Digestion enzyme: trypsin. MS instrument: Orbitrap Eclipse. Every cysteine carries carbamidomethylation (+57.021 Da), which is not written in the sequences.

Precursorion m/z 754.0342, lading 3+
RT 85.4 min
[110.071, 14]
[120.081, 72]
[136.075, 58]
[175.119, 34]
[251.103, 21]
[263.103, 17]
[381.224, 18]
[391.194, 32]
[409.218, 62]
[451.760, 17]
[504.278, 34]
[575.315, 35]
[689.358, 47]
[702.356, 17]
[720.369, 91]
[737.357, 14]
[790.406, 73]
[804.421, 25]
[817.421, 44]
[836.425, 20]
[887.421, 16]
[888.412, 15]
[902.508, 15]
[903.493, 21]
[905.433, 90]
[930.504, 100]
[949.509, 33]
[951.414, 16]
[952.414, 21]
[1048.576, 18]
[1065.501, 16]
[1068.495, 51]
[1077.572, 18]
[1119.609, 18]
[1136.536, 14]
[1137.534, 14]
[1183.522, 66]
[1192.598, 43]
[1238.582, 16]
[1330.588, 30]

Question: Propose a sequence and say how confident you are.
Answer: SALHPVDPLFDYDTNALTDR (prob. 99%)

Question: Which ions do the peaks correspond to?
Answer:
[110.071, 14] Imm-H
[120.081, 72] Imm-F
[136.075, 58] Imm-Y
[175.119, 34] y1
[251.103, 21] ?
[263.103, 17] int FD
[381.224, 18] a4
[391.194, 32] y3
[409.218, 62] b4
[451.760, 17] ?
[504.278, 34] y4
[575.315, 35] y5
[689.358, 47] y6
[702.356, 17] b7-H2O
[720.369, 91] b7
[737.357, 14] ?
[790.406, 73] y7
[804.421, 25] ?
[817.421, 44] b8
[836.425, 20] ?
[887.421, 16] y8-H2O
[888.412, 15] y8-NH3
[902.508, 15] a9
[903.493, 21] ?
[905.433, 90] y8
[930.504, 100] b9
[949.509, 33] ?
[951.414, 16] ?
[952.414, 21] ?
[1048.576, 18] ?
[1065.501, 16] ?
[1068.495, 51] y9
[1077.572, 18] b10
[1119.609, 18] ?
[1136.536, 14] ?
[1137.534, 14] ?
[1183.522, 66] y10
[1192.598, 43] b11
[1238.582, 16] ?
[1330.588, 30] y11

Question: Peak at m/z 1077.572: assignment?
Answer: The peak at m/z 1077.572 is b10: the first 10 residues (SALHPVDPLF), charge 1+.